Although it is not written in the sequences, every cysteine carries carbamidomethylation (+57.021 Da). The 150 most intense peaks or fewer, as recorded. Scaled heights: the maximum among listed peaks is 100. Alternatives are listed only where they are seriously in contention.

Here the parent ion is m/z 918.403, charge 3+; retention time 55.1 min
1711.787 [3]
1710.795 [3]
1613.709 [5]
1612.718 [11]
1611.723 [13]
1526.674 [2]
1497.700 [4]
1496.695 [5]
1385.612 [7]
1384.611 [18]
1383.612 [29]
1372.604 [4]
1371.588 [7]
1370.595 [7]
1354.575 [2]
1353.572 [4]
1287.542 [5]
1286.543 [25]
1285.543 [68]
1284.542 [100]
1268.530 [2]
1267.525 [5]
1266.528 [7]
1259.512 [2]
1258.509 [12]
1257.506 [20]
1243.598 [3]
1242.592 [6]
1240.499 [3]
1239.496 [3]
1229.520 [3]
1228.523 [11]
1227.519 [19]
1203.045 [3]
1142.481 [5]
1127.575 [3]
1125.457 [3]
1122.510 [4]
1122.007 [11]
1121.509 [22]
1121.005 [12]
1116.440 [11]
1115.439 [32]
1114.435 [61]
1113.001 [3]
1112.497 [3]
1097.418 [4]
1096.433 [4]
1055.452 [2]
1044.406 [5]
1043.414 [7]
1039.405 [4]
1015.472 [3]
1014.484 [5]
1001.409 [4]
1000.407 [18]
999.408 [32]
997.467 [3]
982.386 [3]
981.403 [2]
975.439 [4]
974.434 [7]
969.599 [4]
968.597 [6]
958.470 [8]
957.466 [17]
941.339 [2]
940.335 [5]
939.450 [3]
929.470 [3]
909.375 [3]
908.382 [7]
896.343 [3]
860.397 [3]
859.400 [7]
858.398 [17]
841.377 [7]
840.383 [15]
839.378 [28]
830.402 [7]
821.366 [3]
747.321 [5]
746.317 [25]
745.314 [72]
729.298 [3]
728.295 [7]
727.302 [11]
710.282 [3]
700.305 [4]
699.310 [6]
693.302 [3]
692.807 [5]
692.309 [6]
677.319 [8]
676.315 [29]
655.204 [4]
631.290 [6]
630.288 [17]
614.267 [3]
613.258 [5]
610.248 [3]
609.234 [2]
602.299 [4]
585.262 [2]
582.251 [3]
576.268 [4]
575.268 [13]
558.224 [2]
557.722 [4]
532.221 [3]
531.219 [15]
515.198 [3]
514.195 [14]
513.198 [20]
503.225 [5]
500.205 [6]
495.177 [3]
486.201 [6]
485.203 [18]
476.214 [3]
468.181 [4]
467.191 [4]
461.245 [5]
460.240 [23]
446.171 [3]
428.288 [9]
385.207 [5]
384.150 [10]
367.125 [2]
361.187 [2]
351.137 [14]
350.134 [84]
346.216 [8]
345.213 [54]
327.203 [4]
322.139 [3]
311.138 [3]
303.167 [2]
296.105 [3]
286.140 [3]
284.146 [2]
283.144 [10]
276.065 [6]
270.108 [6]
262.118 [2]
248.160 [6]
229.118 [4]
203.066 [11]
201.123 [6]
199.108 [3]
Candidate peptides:
1. SDFYPGDNFVDIVGLDCYTDDPTK: very high
Mods: only the fixed ones
Formula: C122H173N27O44S
Matched intensity: 76%
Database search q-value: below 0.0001
Neutral mass: 2752.187 Da
Matched peaks:
m/z 248.160: y2
m/z 345.213: y3
m/z 460.240: y4
m/z 575.268: y5
m/z 676.315: y6
m/z 839.378: y7
m/z 999.408: y8
m/z 500.205: y8(2+)
m/z 1114.435: y9
m/z 557.722: y9(2+)
m/z 1227.519: y10
m/z 1284.542: y11
m/z 1383.612: y12
m/z 692.309: y12(2+)
m/z 1496.695: y13
m/z 1611.723: y14
m/z 1710.795: y15
m/z 1121.005: y20(2+)
m/z 203.066: b2
m/z 350.134: b3
m/z 513.198: b4
m/z 610.248: b5
m/z 896.343: b8
m/z 1043.414: b9
m/z 1142.481: b10
m/z 1257.506: b11
m/z 1370.595: b12
m/z 1526.674: b14
m/z 327.203: y3-18
m/z 821.366: y7-18
m/z 981.403: y8-18
m/z 982.386: y8-17
m/z 1096.433: y9-18
m/z 1097.418: y9-17
m/z 1266.528: y11-18
m/z 1112.497: y20-17(2+)
m/z 1125.457: b10-17
m/z 1239.496: b11-18
m/z 1353.572: b12-17
m/z 322.139: a3
m/z 485.203: a4
m/z 199.108: int(PT)
m/z 201.123: int(DI-28)
m/z 229.118: int(DI)
m/z 262.118: int(NF)
m/z 270.108: int(PGD)
m/z 276.065: int(DC)
m/z 283.144: int(FY-28)
m/z 286.140: int(GLD)
m/z 311.138: int(FY)
m/z 361.187: int(NFV)
m/z 384.150: int(PGDN)
m/z 385.207: int(DIVG)
m/z 446.171: int(GLDC)
m/z 476.214: int(DNFV)
m/z 531.219: int(PGDNF)
m/z 630.288: int(PGDNFV)
m/z 284.146: int(FY-28)+i
m/z 346.216: y3+i
m/z 351.137: b3+i
m/z 461.245: y4+i
m/z 532.221: int(PGDNF)+i
m/z 558.224: y9(2+)+i
m/z 576.268: y5+i
m/z 631.290: int(PGDNFV)+i
m/z 677.319: y6+i
m/z 692.807: y12(2+)+i
m/z 840.383: y7+i
m/z 1000.407: y8+i
m/z 1001.409: y8+2i
m/z 1113.001: y20-17(2+)+i
m/z 1115.439: y9+i
m/z 1116.440: y9+2i
m/z 1121.509: y20(2+)+i
m/z 1122.007: y20(2+)+2i
m/z 1122.510: y20(2+)+3i
m/z 1228.523: y10+i
m/z 1229.520: y10+2i
m/z 1240.499: b11-18+i
m/z 1258.509: b11+i
m/z 1259.512: b11+2i
m/z 1267.525: y11-18+i
m/z 1268.530: y11-18+2i
m/z 1285.543: y11+i
m/z 1286.543: y11+2i
m/z 1287.542: y11+3i
m/z 1354.575: b12-17+i
m/z 1371.588: b12+i
m/z 1384.611: y12+i
m/z 1385.612: y12+2i
m/z 1497.700: y13+i
m/z 1612.718: y14+i
m/z 1613.709: y14+2i
m/z 1711.787: y15+i

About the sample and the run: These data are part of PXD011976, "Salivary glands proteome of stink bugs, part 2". Sample from Nezara viridula. Experimental condition: material: salivary glands; sex and stage: mature female; extract: soluble protein extract, trypsin digest. The digest was prepared with trypsin. The instrument was Q Exactive Plus.